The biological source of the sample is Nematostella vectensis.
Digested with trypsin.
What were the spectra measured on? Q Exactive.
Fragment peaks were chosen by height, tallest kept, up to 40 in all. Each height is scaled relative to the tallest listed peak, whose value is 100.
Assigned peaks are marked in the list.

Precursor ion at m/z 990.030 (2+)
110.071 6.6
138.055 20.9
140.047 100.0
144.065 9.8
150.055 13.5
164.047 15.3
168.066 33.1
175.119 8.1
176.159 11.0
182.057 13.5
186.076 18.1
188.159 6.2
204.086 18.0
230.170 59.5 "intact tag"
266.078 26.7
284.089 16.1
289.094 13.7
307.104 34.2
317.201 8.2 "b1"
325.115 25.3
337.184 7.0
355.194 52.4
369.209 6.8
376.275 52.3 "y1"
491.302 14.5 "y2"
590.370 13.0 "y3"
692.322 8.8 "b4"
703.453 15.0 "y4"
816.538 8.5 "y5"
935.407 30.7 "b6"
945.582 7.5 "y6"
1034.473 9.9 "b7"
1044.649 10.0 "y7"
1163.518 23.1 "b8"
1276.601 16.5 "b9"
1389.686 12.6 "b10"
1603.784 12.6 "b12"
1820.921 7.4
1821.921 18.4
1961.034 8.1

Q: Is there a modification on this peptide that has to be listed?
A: Yes, report a TMT 6/10/11-plex tag on the N-terminus, carbamidomethylation on C2 and a TMT 6/10/11-plex tag on K13.

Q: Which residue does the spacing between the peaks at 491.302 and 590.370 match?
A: Spacing 99.068 -> valine (V), residue mass 99.068.

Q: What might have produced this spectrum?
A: [+229.1629]-SC[+57.0215]SQQDVEILVDK[+229.1629] - 99%

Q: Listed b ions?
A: b1, b4, b6, b7, b8, b9, b10 and b12.

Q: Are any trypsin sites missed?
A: Missed cleavages: none.

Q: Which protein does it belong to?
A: Aspartate--tRNA ligase, cytoplasmic (NEMVEDRAFT_v1g205625, A7S265), residues 138 to 150.